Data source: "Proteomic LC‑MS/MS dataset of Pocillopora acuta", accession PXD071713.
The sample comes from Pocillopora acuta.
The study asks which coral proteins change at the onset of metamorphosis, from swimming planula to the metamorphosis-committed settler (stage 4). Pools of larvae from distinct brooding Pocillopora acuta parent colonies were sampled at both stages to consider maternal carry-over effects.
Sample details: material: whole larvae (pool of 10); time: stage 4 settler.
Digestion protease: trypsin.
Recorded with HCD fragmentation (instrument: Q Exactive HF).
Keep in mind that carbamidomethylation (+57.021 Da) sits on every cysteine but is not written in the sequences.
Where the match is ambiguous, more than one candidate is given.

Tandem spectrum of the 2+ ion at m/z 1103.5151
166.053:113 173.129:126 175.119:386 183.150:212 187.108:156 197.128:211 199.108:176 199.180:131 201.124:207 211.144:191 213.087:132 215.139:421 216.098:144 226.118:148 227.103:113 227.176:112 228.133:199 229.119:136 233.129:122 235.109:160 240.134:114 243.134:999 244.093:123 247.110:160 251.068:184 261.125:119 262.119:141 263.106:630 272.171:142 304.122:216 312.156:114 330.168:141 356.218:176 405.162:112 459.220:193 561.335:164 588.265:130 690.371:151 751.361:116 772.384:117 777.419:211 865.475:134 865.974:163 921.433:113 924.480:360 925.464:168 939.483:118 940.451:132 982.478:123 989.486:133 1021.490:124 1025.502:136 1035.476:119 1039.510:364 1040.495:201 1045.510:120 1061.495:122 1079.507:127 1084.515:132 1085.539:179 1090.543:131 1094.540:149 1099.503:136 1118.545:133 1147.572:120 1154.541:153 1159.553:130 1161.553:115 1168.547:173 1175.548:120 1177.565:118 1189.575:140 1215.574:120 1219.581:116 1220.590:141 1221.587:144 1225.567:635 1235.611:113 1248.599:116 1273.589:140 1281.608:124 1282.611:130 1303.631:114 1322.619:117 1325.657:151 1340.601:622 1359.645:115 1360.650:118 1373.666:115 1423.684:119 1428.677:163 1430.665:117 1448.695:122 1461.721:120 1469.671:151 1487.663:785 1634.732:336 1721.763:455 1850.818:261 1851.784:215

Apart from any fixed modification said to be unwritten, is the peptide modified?
No modifications to list.

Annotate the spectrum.
- 215.139: a2
- 243.134: b2
- 312.156: int IES-18
- 330.168: int IES
- 356.218: b3
- 561.335: y5
- 690.371: y6
- 924.480: y8
- 1021.490: y9-18
- 1039.510: y9
- 1168.547: y10
- 1225.567: y11
- 1340.601: y12
- 1487.663: y13
- 1634.732: y14
- 1721.763: y15
- 1850.818: y16

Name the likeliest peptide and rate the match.
#1 IEIESFFDGEDFSETLTRA | almost certain, 99%

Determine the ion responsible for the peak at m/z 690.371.
The signal at m/z 690.371 corresponds to y6, namely the last 6 residues (ETLTRA), charge 1+.

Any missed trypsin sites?
Number missed: 1, directly after R18.

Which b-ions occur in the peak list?
b2 and b3.